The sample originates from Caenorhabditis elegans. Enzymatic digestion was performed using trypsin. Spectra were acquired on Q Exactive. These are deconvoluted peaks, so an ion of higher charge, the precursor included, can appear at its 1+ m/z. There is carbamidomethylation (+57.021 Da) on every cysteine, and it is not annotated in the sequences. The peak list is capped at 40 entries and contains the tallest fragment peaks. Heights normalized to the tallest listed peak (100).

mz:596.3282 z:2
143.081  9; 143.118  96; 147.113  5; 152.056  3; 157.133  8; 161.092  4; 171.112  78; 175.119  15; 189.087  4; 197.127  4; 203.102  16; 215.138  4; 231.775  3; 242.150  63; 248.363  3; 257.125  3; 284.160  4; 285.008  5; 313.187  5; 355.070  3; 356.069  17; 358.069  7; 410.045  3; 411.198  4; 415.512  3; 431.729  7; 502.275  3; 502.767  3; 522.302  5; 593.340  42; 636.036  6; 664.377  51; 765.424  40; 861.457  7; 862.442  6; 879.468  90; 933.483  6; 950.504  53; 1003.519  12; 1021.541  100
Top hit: AVAANTAASFIR - 99%
Modified residues: none
Chemical formula: C52H86N16O16
Precursor error: +0.9 ppm
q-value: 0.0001
Species: Caenorhabditis elegans
Precursor neutral mass: 1190.642 Da
Fragment assignments:
143.081  9 internal AA; 143.118  96 a2; 147.113  5 unknown; 152.056  3 unknown; 157.133  8 unknown; 161.092  4 unknown; 171.112  78 b2; 175.119  15 y1; 189.087  4 unknown; 197.127  4 unknown; 203.102  16 unknown; 215.138  4 unknown; 231.775  3 unknown; 242.150  63 b3; 248.363  3 unknown; 257.125  3 internal AAN; 284.160  4 unknown; 285.008  5 unknown; 313.187  5 b4; 355.070  3 unknown; 356.069  17 unknown; 358.069  7 unknown; 410.045  3 unknown; 411.198  4 unknown; 415.512  3 unknown; 431.729  7 unknown; 502.275  3 unknown; 502.767  3 unknown; 522.302  5 y4; 593.340  42 y5; 636.036  6 unknown; 664.377  51 y6; 765.424  40 y7; 861.457  7 y8-18; 862.442  6 y8-17; 879.468  90 y8; 933.483  6 y9-17; 950.504  53 y9; 1003.519  12 unknown; 1021.541  100 y10